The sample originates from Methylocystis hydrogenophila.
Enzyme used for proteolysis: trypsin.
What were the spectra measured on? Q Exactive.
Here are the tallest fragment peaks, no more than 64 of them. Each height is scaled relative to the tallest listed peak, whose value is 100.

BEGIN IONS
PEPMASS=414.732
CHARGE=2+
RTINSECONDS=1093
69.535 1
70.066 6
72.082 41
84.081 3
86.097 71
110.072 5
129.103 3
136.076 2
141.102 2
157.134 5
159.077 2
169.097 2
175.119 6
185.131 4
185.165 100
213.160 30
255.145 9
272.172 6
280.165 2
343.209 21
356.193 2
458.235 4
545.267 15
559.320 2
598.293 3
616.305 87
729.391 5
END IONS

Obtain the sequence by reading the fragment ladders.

The precursor at m/z 414.732 with charge 2+ has a neutral mass of 827.449 Da.

From a start of water plus a proton (19.018), the y ions read from the C-terminal end:
y1 175.119: +156.101 = R
y2 272.172: +97.053 = P
y3 343.209: +71.037 = A
y4 458.235: +115.026 = D
y5 545.267: +87.032 = S
y6 616.305: +71.038 = A
y7 729.391: +113.086 = L/I
MH+ - last y ion: 99.07 = V

Match: VIASDAPR, calculated mass 827.450 Da. The mass differences alone cannot distinguish L from I.

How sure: secure
Interpreted peaks: 70.066 imm. P; 72.082 imm. V; 86.097 imm. L/I; 141.102 internal AP-CO; 157.134 internal IA-CO; 159.077 internal AS; 169.097 internal AP; 175.119 y1; 185.131 internal IA; 185.165 a2; 213.160 b2; 255.145 y2-NH3; 272.172 y2; 343.209 y3; 356.193 y7-H2O²⁺; 458.235 y4; 545.267 y5; 598.293 y6-H2O; 616.305 y6; 729.391 y7